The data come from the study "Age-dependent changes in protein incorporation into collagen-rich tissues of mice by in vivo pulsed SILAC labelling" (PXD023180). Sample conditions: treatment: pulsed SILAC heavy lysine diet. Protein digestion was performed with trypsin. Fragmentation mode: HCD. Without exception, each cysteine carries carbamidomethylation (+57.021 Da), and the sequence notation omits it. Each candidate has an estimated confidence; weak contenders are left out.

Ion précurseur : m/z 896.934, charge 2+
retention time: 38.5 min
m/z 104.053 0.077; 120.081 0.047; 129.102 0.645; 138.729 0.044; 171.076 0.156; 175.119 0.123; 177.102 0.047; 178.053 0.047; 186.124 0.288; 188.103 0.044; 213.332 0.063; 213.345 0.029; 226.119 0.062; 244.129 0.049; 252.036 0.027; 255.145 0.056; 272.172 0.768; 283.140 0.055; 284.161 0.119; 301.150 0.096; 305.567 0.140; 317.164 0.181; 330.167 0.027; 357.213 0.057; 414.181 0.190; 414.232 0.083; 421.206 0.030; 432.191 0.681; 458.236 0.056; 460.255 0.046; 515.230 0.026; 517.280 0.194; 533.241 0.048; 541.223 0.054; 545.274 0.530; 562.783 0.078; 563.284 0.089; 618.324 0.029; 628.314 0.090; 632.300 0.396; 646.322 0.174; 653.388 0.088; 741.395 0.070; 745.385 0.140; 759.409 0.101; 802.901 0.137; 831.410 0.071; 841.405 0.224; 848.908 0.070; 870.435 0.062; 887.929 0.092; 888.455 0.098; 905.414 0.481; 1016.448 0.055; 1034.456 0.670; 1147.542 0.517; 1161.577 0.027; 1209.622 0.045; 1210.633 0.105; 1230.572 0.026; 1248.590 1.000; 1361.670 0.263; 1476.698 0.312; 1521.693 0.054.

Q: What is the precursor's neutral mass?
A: The value is 1791.853 Da, the product of (m/z − 1.00728) and 2.

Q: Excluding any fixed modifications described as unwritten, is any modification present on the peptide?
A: No.

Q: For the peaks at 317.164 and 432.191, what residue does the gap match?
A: It works out to 115.027, which fits aspartate (D) (residue mass 115.027).

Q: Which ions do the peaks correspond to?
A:
imm. M 104.05
y1 175.12
internal GK 186.12
internal KD 244.13
y2-17 255.15
y2 272.17
internal GKD 301.15
b3 317.16
internal DIT 330.17
internal KDI 357.21
b4-18 414.18
internal GKDI 414.23
b4 432.19
y4 458.24
a5 517.28
b5 545.27
a6 618.32
b6-18 628.31
y6 632.30
b6 646.32
b7-18 741.40
y7 745.39
b7 759.41
y14^2 802.90
y15^2 831.41
b8-18 870.44
p-18^2 887.93
b8 888.46
y8 905.41
y9-18 1016.45
y9 1034.46
y10 1147.54
b11 1248.59
y12 1361.67
y13 1476.70
b14 1521.69

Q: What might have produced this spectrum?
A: MGKDITLECISSGEPR (very strong, 99%)

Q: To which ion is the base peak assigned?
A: m/z 1248.590 is labelled b11, which refers to the first 11 residues (MGKDITLECIS), charge 1+.